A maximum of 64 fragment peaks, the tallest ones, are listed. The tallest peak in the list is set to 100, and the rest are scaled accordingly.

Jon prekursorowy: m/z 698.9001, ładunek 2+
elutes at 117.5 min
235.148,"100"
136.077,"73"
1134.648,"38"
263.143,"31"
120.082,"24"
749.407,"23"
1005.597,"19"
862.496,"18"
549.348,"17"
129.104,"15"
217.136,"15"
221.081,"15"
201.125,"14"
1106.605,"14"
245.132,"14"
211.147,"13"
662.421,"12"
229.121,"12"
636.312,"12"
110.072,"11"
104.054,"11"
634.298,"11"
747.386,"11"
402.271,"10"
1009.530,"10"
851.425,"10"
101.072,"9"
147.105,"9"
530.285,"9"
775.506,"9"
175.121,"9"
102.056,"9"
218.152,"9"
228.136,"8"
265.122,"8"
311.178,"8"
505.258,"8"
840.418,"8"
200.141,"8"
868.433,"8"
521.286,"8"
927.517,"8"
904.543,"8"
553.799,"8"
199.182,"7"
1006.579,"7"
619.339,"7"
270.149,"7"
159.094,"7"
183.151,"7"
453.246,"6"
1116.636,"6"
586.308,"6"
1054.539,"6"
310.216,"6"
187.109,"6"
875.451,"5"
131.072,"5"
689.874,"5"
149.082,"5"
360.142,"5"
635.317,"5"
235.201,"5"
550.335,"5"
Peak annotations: 102.056 = immonium E | 120.082 = immonium F | 129.104 = y1-H2O | 136.077 = immonium Y | 201.125 = y2-NH3 | 218.152 = y2 | 235.148 = a2 | 245.132 = b2-H2O | 263.143 = b2 | 360.142 = int. ETE | 402.271 = y4 | 549.348 = y5 | 662.421 = y6 | 689.874 = prec-H2O^2 | 775.506 = y7 | 904.543 = y8 | 1005.597 = y9 | 1116.636 = y10-H2O | 1134.648 = y10
First choice: YVETELIFALAK
Probability correct: 0.99
Chemical formula: C67H105N13O19
Precursor mass error: +14.8 ppm
Matched intensity: 51%
Bond coverage: 8 of 11
Protein: Clathrin heavy chain 1 (CLTC, Q00610)
Residues: 1168-1179
Species: Homo sapiens
Specificity: one end was not made by the enzyme
Residues whose order the peaks leave open: Y1-V2, A9-L10, A11-K12

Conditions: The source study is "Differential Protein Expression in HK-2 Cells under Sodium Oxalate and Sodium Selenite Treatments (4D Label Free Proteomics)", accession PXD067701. Species sampled: Homo sapiens. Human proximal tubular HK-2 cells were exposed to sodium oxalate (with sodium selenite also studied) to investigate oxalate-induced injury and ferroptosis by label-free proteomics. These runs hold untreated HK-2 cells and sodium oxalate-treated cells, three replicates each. Sample details: strain: HK-2; material: cells. Protein cleavage by trypsin. Measured on Q Exactive (HCD).